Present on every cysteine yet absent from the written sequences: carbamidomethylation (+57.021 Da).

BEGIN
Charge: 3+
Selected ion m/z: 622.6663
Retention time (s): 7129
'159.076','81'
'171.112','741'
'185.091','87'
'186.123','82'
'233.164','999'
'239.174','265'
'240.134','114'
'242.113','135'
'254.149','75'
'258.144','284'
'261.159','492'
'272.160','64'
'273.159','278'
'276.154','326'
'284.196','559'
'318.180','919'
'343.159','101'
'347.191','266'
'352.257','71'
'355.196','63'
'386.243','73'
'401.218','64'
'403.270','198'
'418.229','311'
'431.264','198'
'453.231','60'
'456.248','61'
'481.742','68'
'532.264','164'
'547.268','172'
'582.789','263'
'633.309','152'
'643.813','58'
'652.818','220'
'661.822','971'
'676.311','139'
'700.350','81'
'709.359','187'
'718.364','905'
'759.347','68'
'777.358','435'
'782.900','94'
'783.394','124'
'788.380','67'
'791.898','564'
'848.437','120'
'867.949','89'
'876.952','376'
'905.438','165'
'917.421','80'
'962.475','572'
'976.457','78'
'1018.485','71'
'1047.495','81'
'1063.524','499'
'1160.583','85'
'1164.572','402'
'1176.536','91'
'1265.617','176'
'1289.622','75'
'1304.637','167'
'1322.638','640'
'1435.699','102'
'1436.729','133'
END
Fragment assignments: no ion series assigned
Top hit: no reliable match

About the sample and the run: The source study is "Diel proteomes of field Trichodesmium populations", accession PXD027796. Sample details: organism: Trichodesmium; material: colonies of mixed morphology; setting: open ocean surface, subtropical Atlantic; extract: SDS protein extract, tryptic digest. Proteolytic enzyme: trypsin. The mass spectrometer was Q Exactive HF.